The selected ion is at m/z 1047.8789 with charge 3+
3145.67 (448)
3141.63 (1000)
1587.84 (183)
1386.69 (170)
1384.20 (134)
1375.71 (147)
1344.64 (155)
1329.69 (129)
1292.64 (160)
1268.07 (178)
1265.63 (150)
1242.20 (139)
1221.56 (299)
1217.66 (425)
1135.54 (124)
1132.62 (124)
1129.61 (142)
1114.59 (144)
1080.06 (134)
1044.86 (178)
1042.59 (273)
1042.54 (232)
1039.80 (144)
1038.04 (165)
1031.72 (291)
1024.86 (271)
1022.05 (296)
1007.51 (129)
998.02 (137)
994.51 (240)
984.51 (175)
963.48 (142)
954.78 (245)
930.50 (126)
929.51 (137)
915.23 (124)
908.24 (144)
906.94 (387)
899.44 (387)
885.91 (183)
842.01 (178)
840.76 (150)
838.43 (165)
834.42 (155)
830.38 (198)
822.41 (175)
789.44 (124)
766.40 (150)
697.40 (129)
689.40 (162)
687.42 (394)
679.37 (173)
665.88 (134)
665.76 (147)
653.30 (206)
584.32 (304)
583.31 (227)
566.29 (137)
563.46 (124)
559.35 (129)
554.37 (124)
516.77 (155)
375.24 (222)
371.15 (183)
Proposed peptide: IQNNLLSAEGATLTEQEISSLNQQLALSR
Certainty: 0.90
Elemental formula: C132H225N39O49
Protein: non-specific protein-tyrosine kinase (CC_0164, Q9ABR2)
Residues: 242-270
Species: Caulobacter vibrioides
Observed mass: 3140.615 Da
Order taken from the database: I1-L5, L6-E9, G10-S20, N22-Q24, L25-R29
Peaks accounted for:
  559.35 y5
  929.51 y8
  1042.59 y9
  1080.06 y20 2+
  583.31 b5
  1042.54 y19-H2O 2+
  566.29 b5-NH3
  679.37 b6-NH3
  766.40 b7-NH3
  3141.63 p

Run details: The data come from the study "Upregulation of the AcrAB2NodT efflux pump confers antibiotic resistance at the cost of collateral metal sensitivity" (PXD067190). Origin (species): Caulobacter vibrioides. Conditions of this sample: material: whole cells (total protein fraction). Digestion was done with trypsin. Data acquired on timsTOF Pro.